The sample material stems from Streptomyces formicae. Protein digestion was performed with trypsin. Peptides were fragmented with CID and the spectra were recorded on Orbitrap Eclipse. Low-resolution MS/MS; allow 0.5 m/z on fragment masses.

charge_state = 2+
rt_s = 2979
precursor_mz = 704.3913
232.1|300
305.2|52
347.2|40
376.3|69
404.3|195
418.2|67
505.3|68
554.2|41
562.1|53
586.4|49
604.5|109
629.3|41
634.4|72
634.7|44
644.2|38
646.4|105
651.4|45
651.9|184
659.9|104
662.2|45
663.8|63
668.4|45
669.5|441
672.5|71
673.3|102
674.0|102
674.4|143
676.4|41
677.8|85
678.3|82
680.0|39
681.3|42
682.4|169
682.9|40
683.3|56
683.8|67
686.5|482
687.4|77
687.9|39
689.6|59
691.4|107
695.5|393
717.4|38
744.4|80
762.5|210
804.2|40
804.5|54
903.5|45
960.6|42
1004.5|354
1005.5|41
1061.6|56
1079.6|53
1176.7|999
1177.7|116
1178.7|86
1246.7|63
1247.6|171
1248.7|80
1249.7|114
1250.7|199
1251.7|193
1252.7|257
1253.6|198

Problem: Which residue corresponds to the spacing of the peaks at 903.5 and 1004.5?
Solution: Observed difference: 101.0. Matching residue: threonine (T). Residue mass: 101.0.

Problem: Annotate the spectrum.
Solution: 232.1 = y2; 347.2 = y3; 646.4 = y6; 717.4 = y7; 804.5 = y8; 903.5 = y9; 1004.5 = y10; 404.3 = b1; 505.3 = b2; 604.5 = b3; 691.4 = b4; 762.5 = b5; 960.6 = b7; 1061.6 = b8; 1176.7 = b9; 629.3 = y6-NH3; 586.4 = b3-H2O; 673.3 = b4-H2O; 674.4 = b4-NH3; 744.4 = b5-H2O; 376.3 = a1; 695.5 = prec-H2O++; 1005.5 = y10 isotope; 1177.7 = b9 isotope

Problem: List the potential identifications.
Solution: (+304.21)-VTVSAPTTDGR
Posterior probability: 99%

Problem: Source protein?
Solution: Serine-protein kinase RsbW (KY5_5372c, A0A291QF10), residues 83 to 93; the same sequence is also encoded elsewhere (other genes: 1).